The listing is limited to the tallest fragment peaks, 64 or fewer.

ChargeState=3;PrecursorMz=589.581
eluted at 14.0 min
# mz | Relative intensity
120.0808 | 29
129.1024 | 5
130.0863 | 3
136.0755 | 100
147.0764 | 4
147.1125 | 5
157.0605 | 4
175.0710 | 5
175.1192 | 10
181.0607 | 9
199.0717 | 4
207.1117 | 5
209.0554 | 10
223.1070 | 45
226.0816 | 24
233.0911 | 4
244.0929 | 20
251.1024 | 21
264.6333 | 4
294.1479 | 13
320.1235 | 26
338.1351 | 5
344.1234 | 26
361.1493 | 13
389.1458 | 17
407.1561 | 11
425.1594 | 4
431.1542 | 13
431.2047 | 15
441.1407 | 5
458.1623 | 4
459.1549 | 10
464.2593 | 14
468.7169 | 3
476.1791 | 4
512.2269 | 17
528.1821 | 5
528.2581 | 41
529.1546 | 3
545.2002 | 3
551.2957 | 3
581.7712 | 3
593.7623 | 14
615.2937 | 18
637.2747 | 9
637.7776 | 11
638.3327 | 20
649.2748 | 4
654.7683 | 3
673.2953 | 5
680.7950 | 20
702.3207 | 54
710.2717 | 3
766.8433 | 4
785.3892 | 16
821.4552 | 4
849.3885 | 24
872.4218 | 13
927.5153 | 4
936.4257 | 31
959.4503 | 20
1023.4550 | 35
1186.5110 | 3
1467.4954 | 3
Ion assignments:
120.0808 → Imm-F
129.1024 → y1-H2O
130.0863 → y1-NH3
136.0755 → Imm-Y
147.0764 → internal SS-CO
147.1125 → y1
157.0605 → internal SS-H2O
175.0710 → internal SS
223.1070 → internal YS-CO
226.0816 → b2-H2O
233.0911 → internal YS-H2O
244.0929 → b2
251.1024 → internal YS
264.6333 → y4(2+)
294.1479 → y2
320.1235 → internal YSS-H2O
338.1351 → internal YSS
389.1458 → b3-H2O
407.1561 → b3
431.2047 → y3
464.2593 → y4-CH4SO
468.7169 → y8(2+)
476.1791 → b4-H2O
512.2269 → y9(2+)
528.2581 → y4
551.2957 → y5-CH4SO
593.7623 → y10(2+)
615.2937 → y5
637.2747 → y11(2+)
637.7776 → y11(2+) iso1
680.7950 → y12(2+)
702.3207 → y6
785.3892 → y7-CH4SO
849.3885 → y7
872.4218 → y8-CH4SO
936.4257 → y8
959.4503 → y9-CH4SO
1023.4550 → y9
1186.5110 → y10
Call: ENYSSYSSFSSPHM[+15.9949]K
Match confidence: 99%
Modified residues: oxidation on M14
Residues the ladder does not order: E1-N2

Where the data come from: Source species: Homo sapiens. The sample: run type: fraction series; strain: HEK293; material: cells; fraction: 15. The digestion used trypsin. How were the ions fragmented? By HCD.